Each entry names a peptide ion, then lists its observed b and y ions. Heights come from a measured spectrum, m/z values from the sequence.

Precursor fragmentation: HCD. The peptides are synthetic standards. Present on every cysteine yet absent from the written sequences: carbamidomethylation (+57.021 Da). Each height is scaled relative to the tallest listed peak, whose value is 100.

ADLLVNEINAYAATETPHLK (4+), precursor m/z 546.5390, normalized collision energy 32
- 147.1128 : 24 y1
- 187.0713 : 41 b2
- 260.1969 : 11 y2
- 298.1818 : 6 y5^2
- 300.1554 : 100 b3
- 397.2558 : 10 y3
- 413.2395 : 63 b4
- 494.3085 : 53 y4
- 512.3079 : 32 b5
- 595.3562 : 30 y5
- 626.3508 : 13 b6
- 658.3357 : 6 y12^2
- 755.3934 : 63 b7
- 825.4465 : 10 y7
- 836.4205 : 6 y15^2
- 896.4836 : 19 y8
- 967.5208 : 26 y9
- 1130.5841 : 5 y10
- 1201.6212 : 5 y11

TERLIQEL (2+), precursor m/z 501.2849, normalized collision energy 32
- 132.1019 : 59 y1
- 231.0975 : 6 b2
- 250.6450 : 3 b4^2
- 261.1445 : 4 y2
- 307.1870 : 5 b5^2
- 387.1987 : 28 b3
- 389.2031 : 1 y3
- 435.7376 : 6 b7^2
- 500.2827 : 43 b4
- 613.3668 : 96 b5
- 741.4254 : 100 b6
- 771.4723 : 11 y6
- 870.4680 : 57 b7
- 900.5149 : 3 y7

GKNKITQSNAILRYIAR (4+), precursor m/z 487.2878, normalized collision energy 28
- 175.1190 : 17 y1
- 186.1237 : 25 b2
- 246.1561 : 2 y2
- 271.1765 : 8 b5^2
- 300.1666 : 2 b3
- 321.7003 : 7 b6^2
- 339.7059 : 1 y5^2
- 385.7296 : 8 b7^2
- 396.2480 : 12 y6^2
- 428.2616 : 8 b4
- 429.2456 : 5 b8^2
- 435.5860 : 2 y11^3
- 452.7900 : 20 y7^2
- 469.2685 : 13 y12^3
- 475.6159 : 4 b13^3
- 486.2671 : 4 b9^2
- 488.3085 : 34 y8^2
- 521.7856 : 4 b10^2
- 522.3035 : 6 y4
- 545.3300 : 41 y9^2
- 549.6616 : 11 y14^3
- 567.6650 : 1 b15^3
- 578.3276 : 5 b11^2
- 587.6758 : 90 y15^3
- 588.8460 : 100 y10^2
- 591.3441 : 2 b16^3
- 630.3741 : 6 y16^3
- 642.3933 : 5 b6
- 652.8753 : 36 y11^2
- 703.3992 : 36 y12^2
- 759.9412 : 20 y13^2
- 770.4519 : 2 b7

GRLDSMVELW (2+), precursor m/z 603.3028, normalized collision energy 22
- 205.0972 : 70 y1
- 214.1299 : 1 b2
- 318.1812 : 30 y2
- 327.2139 : 1 b3
- 330.6603 : 1 b6^2
- 380.1945 : 5 b7^2
- 442.2408 : 2 b4
- 444.7158 : 24 b8^2
- 447.2238 : 5 y3
- 501.2579 : 16 b9^2
- 529.2729 : 1 b5
- 546.2922 : 2 y4
- 574.7921 : 1 y9^2
- 660.3134 : 8 b6
- 759.3818 : 23 b7
- 888.4244 : 82 b8
- 1001.5084 : 100 b9

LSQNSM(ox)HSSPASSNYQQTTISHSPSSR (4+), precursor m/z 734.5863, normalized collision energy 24
- 175.1190 : 1 y1
- 201.1234 : 27 b2
- 329.1819 : 3 b3
- 335.6670 : 3 y6^2
- 379.1830 : 4 y7^2
- 407.6793 : 2 b7^2
- 435.7250 : 3 y8^2
- 443.2249 : 5 b4
- 443.5566 : 2 y12^3
- 446.2358 : 9 y4
- 451.1953 : 7 b8^2
- 486.2489 : 3 y9^2
- 494.7113 : 23 b9^2
- 497.9111 : 4 y13^3
- 530.2569 : 2 b5
- 533.2678 : 11 y5
- 535.9254 : 4 y14^3
- 536.7727 : 8 y10^2
- 543.2377 : 3 b10^2
- 564.9360 : 4 y15^3
- 578.7562 : 21 b11^2
- 593.9467 : 6 y16^3
- 600.8020 : 16 y11^2
- 622.2722 : 11 b12^2
- 649.9767 : 100 y18^3
- 664.8313 : 25 y12^2
- 665.7883 : 2 b13^2
- 670.3267 : 6 y6
- 677.2923 : 3 b6
- 678.9874 : 5 y19^3
- 722.8097 : 11 b14^2
- 746.3630 : 36 y13^2
- 753.6843 : 5 y21^3
- 757.3588 : 17 y7
- 801.6925 : 1 b22^3
- 802.6962 : 6 y22^3
- 803.3844 : 33 y14^2
- 804.3414 : 4 b15^2
- 814.3512 : 2 b7
- 831.7068 : 17 y23^3
- 846.9005 : 32 y15^2
- 868.3707 : 4 b16^2
- 869.7211 : 42 y24^3
- 890.4164 : 63 y16^2
- 892.0648 : 1 b25^3
- 901.3832 : 9 b8
- 912.4073 : 47 y25^3
- 921.0754 : 2 b26^3
- 925.9350 : 22 y17^2
- 932.4000 : 2 b17^2
- 941.4180 : 70 y26^3
- 971.4905 : 4 y9
- 974.4614 : 58 y18^2
- 988.4153 : 34 b9
- 1017.9774 : 11 y19^2
- 1061.4934 : 5 y20^2
- 1072.5382 : 4 y10
- 1130.0228 : 1 y21^2
- 1156.5051 : 6 b11
- 1200.5967 : 4 y11
- 1243.5372 : 1 b12
- 1328.6553 : 1 y12
- 1330.5692 : 1 b13
- 1444.6122 : 1 b14

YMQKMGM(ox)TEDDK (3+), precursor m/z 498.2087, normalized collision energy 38
- 147.1128 : 49 y1
- 189.0870 : 1 y3^2
- 262.1397 : 100 y2
- 295.1111 : 6 b2
- 377.1667 : 33 y3
- 423.1697 : 3 b3
- 506.2093 : 21 y4
- 535.7283 : 12 y9^2
- 607.2570 : 28 y5
- 754.2924 : 2 y6
- 811.3138 : 26 y7
- 942.3543 : 31 y8
- 1070.4492 : 8 y9

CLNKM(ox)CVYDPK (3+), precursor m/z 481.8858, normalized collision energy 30
- 147.1128 : 27 y1
- 244.1656 : 100 y2
- 274.1220 : 10 b2
- 332.1513 : 1 b5^2
- 359.1925 : 1 y3
- 388.1649 : 2 b3
- 412.1666 : 7 b6^2
- 461.7008 : 1 b7^2
- 516.2599 : 2 b4
- 522.2559 : 6 y4
- 585.7678 : 1 y9^2
- 621.3243 : 4 y5
- 649.2723 : 4 b10^2
- 663.2953 : 4 b5
- 781.3549 : 1 y6
- 823.3259 : 8 b6
- 922.3943 : 4 b7
- 928.3903 : 4 y7

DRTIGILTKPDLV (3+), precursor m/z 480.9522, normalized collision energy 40
- 118.0863 : 43 y1
- 231.1703 : 11 y2
- 272.1353 : 9 b2
- 346.1973 : 2 y3
- 373.1830 : 13 b3
- 443.2500 : 50 y4
- 486.2671 : 7 b4
- 543.2885 : 100 b5
- 548.3297 : 4 b10^2
- 571.3450 : 12 y5
- 605.8431 : 5 b11^2
- 656.3726 : 51 b6
- 663.4112 : 2 y12^2
- 672.3926 : 14 y6
- 769.4567 : 15 b7
- 785.4767 : 5 y7
- 870.5043 : 9 b8
- 998.5993 : 4 b9

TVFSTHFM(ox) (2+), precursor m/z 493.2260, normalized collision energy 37
- 166.0532 : 28 y1
- 201.1234 : 100 b2
- 313.1216 : 64 y2
- 348.1918 : 2 b3
- 393.1680 : 3 y6^2
- 450.1806 : 96 y3
- 551.2283 : 33 y4
- 638.2603 : 47 y5
- 785.3287 : 62 y6
- 820.3988 : 2 b7
- 884.3971 : 1 y7